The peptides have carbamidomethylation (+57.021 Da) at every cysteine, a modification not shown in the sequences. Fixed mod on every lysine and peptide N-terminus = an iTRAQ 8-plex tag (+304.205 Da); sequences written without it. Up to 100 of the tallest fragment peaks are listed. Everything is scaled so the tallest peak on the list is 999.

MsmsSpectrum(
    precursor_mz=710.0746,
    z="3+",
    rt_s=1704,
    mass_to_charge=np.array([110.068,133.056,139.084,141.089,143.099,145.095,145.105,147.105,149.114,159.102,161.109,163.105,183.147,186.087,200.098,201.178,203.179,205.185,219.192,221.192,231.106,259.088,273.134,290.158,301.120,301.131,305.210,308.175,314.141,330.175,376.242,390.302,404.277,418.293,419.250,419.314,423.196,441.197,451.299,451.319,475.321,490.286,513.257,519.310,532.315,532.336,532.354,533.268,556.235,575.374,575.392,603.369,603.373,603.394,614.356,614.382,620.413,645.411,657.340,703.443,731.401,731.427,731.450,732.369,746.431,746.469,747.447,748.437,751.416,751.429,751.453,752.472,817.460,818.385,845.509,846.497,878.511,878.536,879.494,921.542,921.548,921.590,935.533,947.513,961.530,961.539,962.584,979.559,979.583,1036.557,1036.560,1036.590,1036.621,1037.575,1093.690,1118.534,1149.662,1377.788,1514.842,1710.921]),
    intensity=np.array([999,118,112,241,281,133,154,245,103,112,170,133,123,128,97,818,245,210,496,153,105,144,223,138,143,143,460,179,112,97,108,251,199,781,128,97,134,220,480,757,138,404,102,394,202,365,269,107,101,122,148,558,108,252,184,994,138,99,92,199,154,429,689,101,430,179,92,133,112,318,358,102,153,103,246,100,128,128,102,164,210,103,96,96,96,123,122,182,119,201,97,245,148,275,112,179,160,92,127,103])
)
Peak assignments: 451.319 = y1 +K, 614.382 = y2 +Y, 751.429 = y3 +H, 921.548 = y5 +GI, 1036.560 = y6 +N[Deamidated], 1149.662 = y7 +L, 1710.921 = y13, 418.293 = b1 +I, 475.321 = b2 +G, 532.336 = b3 +G, 603.373 = b4 +A, 731.427 = b5 +Q, 878.511 = b6 +F, 979.559 = b7 +T, 1377.788 = b11, 1514.842 = b12 +H, 961.539 = b7-H2O, 390.302 = a1, 703.443 = a5, 186.087 = int(GGA), 308.175 = int(GIH), 423.196 = int(N[Deamidated]GIH)
Possible peptides:
  IGGAQFTLN[Deamidated]GIHYK	0.99
Mods: deamidation on N9 | Theoretical neutral mass: 2127.1938 Da | Precursor error: +3.8 ppm | Matched intensity: 27% | Residues the ladder does not order: G10-I11

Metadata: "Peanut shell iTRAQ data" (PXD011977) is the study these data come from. Taxon: Arachis hypogaea. Conditions of this sample: run type: fraction series; material: shell; extract: high-pH reversed-phase peptide fraction; itraq channels: mixed treatment conditions. Protease: trypsin. Instrument for these spectra: TripleTOF 5600.